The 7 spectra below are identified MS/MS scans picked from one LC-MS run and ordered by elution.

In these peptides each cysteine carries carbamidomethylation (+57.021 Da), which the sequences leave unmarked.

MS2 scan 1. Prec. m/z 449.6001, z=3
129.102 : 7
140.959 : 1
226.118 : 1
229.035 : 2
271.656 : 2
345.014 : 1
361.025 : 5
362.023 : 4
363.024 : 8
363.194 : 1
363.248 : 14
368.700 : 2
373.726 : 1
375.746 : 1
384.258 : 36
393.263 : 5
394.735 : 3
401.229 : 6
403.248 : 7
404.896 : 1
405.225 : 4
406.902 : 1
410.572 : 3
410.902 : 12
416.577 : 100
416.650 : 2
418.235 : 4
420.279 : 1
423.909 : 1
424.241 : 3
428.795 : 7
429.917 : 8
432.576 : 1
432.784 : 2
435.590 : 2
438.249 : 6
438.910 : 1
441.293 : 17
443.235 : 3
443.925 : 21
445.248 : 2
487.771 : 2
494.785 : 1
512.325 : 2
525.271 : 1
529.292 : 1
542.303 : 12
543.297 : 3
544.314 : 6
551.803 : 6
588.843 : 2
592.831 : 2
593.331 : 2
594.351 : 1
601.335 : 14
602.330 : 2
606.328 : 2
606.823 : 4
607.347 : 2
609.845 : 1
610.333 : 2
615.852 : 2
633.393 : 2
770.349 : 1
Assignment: KNIRHRPGGGRV - 0.90
Species: Homo sapiens | Order not fixed by the main ion series: N2-R4, H5-R6, G8-V12
Assignments: 226.118 [b2-NH3+], 271.656 [y6++], 394.735 [b6-NH3++], 403.248 [b6++], 406.902 [y11+++], 418.235 [y8++], 443.925 [precursor-NH3+++], 445.248 [y5+], 487.771 [y9-NH3++], 512.325 [b4+], 525.271 [y6-NH3+], 542.303 [y6+], 544.314 [y10-NH3++], 601.335 [y11-NH3++], 609.845 [y11++]

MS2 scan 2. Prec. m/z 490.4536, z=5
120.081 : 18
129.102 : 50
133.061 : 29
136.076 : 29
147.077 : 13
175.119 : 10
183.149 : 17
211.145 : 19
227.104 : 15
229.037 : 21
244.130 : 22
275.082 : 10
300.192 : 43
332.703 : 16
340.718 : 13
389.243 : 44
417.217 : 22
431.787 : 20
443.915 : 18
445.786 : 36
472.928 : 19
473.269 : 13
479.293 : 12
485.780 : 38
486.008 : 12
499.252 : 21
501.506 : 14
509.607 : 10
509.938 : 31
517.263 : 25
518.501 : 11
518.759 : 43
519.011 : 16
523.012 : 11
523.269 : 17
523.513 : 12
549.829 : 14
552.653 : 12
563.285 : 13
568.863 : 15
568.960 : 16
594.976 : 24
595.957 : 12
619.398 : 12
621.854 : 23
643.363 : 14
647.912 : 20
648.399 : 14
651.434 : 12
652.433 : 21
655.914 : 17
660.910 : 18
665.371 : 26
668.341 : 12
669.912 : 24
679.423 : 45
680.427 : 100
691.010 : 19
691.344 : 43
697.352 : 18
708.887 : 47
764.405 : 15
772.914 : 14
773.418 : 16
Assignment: KDTATLNCQSSGSKPAARLTWR - 0.90
Species: Homo sapiens | Order not fixed by the main ion series: K1-D2, T3-T5, L6-N7, G12-S13, P15-W21
Assignments: 175.119 [y1+], 227.104 [b2-NH3+], 244.130 [b2+], 443.915 [y12+++], 472.928 [y13+++], 485.780 [y8++], 499.252 [b5-H2O+], 517.263 [b5+], 549.829 [y9++], 568.960 [y15+++], 621.854 [y11++], 665.371 [y12++], 708.887 [y13++], 764.405 [y14-NH3++], 772.914 [y14++], 773.418 [y14++ iso1]

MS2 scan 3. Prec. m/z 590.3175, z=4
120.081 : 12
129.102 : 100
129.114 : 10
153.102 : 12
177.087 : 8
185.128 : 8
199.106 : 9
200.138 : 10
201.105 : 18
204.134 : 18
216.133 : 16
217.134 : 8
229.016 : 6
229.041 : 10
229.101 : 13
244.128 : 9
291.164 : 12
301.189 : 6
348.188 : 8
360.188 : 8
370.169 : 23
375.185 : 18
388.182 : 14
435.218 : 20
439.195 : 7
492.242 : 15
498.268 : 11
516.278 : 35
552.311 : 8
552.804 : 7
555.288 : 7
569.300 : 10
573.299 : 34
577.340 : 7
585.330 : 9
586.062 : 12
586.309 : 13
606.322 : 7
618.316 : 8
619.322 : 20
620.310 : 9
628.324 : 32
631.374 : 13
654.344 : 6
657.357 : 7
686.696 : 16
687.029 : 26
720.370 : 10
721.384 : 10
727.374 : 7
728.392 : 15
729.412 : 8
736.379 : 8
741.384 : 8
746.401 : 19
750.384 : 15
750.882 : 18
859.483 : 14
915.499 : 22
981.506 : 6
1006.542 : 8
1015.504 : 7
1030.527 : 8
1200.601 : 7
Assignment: KATPMPSRPSTTPFIDKKPTSA - 0.99
Species: Homo sapiens | Order not fixed by the main ion series: K1-A2, P6-T12, P19-T20, S21-A22
Assignments: 120.081 [F immonium], 129.114 [R immonium], 177.087 [y2+], 200.138 [b2+], 301.189 [b3+], 375.185 [y4+], 552.311 [y10++], 569.300 [b11-NH3++], 586.062 [precursor-NH3++++], 586.309 [precursor-NH3++++ iso1], 619.322 [b17+++], 628.324 [b12++], 631.374 [y6+], 654.344 [y18+++], 686.696 [y19+++], 687.029 [y19+++ iso1], 720.370 [y20+++], 728.392 [y7-H2O+], 736.379 [y14-H2O++], 741.384 [b14-H2O++], 746.401 [y7+], 750.384 [b14++], 750.882 [b14++ iso1], 859.483 [y8+], 915.499 [y17++], 1006.542 [y9+]

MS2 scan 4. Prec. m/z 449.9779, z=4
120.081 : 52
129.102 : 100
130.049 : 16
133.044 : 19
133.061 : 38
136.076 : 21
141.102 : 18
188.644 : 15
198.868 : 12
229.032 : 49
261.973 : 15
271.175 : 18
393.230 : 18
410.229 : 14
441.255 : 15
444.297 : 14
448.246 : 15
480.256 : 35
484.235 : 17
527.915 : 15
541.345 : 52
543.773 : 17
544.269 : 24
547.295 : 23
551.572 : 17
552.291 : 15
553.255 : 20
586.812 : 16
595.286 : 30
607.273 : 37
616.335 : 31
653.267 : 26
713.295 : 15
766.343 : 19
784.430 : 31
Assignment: KFESDPATHNEPGVRL - 0.90
Species: Homo sapiens | Order not fixed by the main ion series: K1-D5, A7-H9, N10-E11, G13-L16
Assignments: 120.081 [F immonium], 271.175 [y5++], 444.297 [y4+], 541.345 [y5+], 547.295 [y10++], 586.812 [y11-H2O++], 607.273 [b5+], 784.430 [y7+]

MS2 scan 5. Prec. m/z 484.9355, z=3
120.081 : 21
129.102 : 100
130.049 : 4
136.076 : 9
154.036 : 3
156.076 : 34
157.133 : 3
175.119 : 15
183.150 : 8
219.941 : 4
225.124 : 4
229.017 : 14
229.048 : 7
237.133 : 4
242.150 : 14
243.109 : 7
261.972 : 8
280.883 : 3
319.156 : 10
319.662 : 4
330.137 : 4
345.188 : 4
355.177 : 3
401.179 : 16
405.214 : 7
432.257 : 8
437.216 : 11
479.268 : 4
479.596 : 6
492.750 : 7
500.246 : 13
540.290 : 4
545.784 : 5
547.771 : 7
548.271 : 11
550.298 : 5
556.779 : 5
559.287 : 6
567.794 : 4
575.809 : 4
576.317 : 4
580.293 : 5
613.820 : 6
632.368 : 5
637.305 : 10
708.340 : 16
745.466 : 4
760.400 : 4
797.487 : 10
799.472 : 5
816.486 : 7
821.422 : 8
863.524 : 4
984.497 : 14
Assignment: KVIQYLAHVASSH - 0.99
Species: Homo sapiens | Order not fixed by the main ion series: K1-I3
Assignments: 136.076 [Y immonium], 156.076 [y1+], 243.109 [y2+], 319.156 [y6++], 330.137 [y3+], 401.179 [y4+], 405.214 [int. IQY], 479.268 [precursor-NH3+++], 492.750 [y9++], 500.246 [y5+], 547.771 [y10-H2O++], 548.271 [y10-NH3++], 556.779 [y10++], 632.368 [b5+], 637.305 [y6+], 708.340 [y7+], 745.466 [b6+], 799.472 [b7-NH3+], 816.486 [b7+], 821.422 [y8+], 984.497 [y9+]

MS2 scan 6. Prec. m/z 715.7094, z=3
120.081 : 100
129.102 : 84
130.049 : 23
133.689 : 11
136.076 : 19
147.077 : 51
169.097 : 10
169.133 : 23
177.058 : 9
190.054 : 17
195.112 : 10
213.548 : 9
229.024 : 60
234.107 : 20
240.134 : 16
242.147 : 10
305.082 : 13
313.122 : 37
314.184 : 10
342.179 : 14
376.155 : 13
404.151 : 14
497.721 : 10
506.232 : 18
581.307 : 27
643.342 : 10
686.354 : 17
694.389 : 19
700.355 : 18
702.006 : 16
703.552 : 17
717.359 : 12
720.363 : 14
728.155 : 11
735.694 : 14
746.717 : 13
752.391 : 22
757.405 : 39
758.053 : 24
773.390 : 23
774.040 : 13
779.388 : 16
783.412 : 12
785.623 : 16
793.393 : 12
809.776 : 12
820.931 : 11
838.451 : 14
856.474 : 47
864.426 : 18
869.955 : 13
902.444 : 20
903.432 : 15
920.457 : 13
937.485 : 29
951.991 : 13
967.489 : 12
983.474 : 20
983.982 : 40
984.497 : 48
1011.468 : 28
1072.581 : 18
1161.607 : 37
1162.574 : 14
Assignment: KINCVAAVFSAPPFPAAIGSQ - 0.90
Species: Homo sapiens | Order not fixed by the main ion series: K1-A6, F9-A11, P12-F14, P15-G19
Assignments: 120.081 [F immonium], 130.049 [y1-NH3+], 147.077 [y1+], 234.107 [y2+], 240.134 [int. PAA], 342.179 [int. PPF], 581.307 [b11++], 643.342 [y7+], 686.354 [b6+], 757.405 [b7+], 773.390 [y8-NH3+], 838.451 [b8-H2O+], 856.474 [b8+], 967.489 [y10-NH3+], 984.497 [y10+], 1072.581 [b10-H2O+], 1161.607 [b11+]

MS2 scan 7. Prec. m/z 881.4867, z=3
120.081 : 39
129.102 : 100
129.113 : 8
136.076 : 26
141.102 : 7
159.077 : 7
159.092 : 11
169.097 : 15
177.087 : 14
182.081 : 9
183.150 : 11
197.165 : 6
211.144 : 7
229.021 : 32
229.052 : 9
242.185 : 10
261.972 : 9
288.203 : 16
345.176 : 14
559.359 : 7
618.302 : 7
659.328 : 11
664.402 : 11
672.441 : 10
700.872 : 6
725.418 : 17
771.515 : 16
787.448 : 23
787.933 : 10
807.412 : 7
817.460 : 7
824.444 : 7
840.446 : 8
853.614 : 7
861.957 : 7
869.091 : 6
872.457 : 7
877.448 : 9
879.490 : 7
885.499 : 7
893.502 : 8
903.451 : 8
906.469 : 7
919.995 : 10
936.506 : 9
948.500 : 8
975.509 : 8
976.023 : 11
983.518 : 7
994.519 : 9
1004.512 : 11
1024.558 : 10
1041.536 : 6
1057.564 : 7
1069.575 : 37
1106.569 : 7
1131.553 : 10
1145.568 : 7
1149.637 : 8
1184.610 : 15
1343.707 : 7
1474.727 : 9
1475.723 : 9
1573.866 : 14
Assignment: KLFGLLVKDIEAMDPSILKGEPATG - 0.90
Species: Homo sapiens | Order not fixed by the main ion series: K1-L2, F3-L5, K8-A12, P15-S16, K19-E21, P22-A23, T24-G25
Assignments: 120.081 [F immonium], 159.077 [y2-H2O+], 177.087 [y2+], 242.185 [b2+], 345.176 [y4+], 559.359 [b5+], 659.328 [y7+], 664.402 [b12++], 672.441 [b6+], 771.515 [b7+], 787.448 [b14++], 879.490 [b16++], 885.499 [y9+], 1069.575 [y11+], 1149.637 [b21++], 1184.610 [y12+], 1573.866 [b14+]

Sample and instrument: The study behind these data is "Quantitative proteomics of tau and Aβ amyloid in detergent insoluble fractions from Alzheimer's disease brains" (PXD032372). Biological source: Homo sapiens. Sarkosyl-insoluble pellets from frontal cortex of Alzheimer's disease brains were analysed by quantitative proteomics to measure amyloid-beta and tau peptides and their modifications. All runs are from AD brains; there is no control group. Proteolysis: Lys-N. The instrument was Orbitrap Eclipse, and the fragmentation method was HCD.